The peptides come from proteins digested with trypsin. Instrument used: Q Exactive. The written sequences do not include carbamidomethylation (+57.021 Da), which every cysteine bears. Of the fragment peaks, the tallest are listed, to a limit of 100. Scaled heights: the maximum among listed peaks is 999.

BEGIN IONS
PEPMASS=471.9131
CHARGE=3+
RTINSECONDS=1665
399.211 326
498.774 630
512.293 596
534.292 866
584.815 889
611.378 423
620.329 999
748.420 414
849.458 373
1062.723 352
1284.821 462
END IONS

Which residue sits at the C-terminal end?
Arginine, symbol R.

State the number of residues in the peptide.
The peptide is 13 residues long.

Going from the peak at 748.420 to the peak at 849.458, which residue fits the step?
gap=101.038; residue=threonine (T); residue mass=101.048

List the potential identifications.
1. SSATAFTHVLHSR 99%

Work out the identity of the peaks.
399.211 is y(3), 512.293 is y(4), 748.420 is y(6), 849.458 is y(7), 498.774 is y(8)^2, 534.292 is y(9)^2, 584.815 is y(10)^2, 620.329 is y(11)^2

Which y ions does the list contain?
y3, y4, y6, y7, y8, y9, y10 and y11.

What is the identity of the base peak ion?
m/z 620.329 is identified as y(11)^2, representing the last 11 residues (ATAFTHVLHSR), charge 2+.

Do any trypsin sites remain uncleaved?
Missed cleavages: none.

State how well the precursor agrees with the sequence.
The calculated m/z is 471.9126, so the error is +1.0 ppm.